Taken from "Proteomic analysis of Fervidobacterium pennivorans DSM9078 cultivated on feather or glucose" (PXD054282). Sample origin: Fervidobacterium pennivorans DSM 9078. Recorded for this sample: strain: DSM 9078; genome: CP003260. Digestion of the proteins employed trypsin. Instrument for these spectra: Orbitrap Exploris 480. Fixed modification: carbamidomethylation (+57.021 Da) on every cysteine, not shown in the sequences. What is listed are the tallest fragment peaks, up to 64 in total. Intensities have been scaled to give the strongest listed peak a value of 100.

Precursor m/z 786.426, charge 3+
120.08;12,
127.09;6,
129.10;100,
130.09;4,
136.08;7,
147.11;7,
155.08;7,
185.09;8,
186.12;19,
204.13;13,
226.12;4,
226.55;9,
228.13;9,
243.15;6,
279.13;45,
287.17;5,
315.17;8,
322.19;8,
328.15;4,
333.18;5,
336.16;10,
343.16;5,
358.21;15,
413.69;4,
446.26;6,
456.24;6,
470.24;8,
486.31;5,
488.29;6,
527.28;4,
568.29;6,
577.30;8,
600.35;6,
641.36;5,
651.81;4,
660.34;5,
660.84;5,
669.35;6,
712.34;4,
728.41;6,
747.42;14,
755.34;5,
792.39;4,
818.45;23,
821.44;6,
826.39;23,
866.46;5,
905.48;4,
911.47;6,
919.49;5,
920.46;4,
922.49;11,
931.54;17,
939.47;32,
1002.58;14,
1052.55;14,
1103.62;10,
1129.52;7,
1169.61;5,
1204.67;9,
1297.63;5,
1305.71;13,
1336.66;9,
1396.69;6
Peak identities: y1-H2O at 129.10, b9 at 939.47, b8 at 826.39, y7 at 818.45, y8 at 931.54, y3 at 358.21, b10 at 1052.55, y9 at 1002.58, y6 at 747.42, y12 at 1305.71, imm. F at 120.08, y10 at 1103.62, y11 at 1204.67, b3 at 322.19, b9^2 at 470.24, b11^2 at 577.30, y1 at 147.11, int(DNLL) at 456.24, y2-H2O at 243.15, y5 at 600.35, a9 at 911.47, b13-H2O^2 at 669.35, int(DNL) at 343.16, y4 at 486.31, b7 at 712.34, y1-NH3 at 130.09, b8^2 at 413.69
Candidate: LAHGFADNLLTTTALAFNKPNK (confidence 0.99)
Mods: none
Cleavages seen: 15 of 21
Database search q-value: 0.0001
Precursor neutral mass: 2356.256 Da
Residues the ladder does not order: L1-H3, G4-D7, P20-N21